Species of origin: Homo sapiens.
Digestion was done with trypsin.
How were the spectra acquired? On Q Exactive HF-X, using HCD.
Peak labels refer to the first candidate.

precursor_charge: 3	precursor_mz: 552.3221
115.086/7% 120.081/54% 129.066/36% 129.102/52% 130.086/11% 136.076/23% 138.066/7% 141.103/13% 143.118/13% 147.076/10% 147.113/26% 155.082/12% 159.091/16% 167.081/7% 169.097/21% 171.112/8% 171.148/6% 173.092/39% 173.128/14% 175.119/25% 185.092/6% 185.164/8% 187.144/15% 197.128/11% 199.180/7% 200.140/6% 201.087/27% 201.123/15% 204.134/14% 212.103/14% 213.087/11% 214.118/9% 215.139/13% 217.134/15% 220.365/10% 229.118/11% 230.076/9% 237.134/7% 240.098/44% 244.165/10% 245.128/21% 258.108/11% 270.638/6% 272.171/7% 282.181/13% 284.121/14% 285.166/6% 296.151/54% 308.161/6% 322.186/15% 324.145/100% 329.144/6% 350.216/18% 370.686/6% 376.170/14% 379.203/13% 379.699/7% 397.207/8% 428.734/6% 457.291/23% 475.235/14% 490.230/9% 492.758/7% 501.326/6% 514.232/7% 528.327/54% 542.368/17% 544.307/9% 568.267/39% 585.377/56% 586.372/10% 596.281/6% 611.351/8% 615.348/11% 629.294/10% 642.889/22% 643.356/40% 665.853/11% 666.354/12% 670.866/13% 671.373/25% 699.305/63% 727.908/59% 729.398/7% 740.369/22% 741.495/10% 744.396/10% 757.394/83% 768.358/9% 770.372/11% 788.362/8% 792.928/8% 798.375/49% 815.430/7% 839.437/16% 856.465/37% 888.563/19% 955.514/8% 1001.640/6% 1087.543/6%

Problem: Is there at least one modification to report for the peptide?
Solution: The answer is no.

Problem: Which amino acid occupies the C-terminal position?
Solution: Lysine [K].

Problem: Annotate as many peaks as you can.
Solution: 120.081: imm. F, 129.102: y1-H2O, 130.086: y1-NH3, 147.113: y1, 204.134: y2, 240.098: b2-H2O, 258.108: b2, 501.326: y9^2, 528.327: y10-NH3^2, 542.368: y5, 585.377: y11^2, 642.889: y12^2, 741.495: y7, 888.563: y8, 1001.640: y9

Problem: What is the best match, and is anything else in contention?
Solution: EQIDPALFAKPLKGK - near certain
Probably mixed in: HWPFMVVNDAGRPK (3+, m/z 551.95): 244.165: y2, 324.145: b2, 568.267: b4, 699.305: b5, 757.394: y7, 798.375: b6, 856.465: y8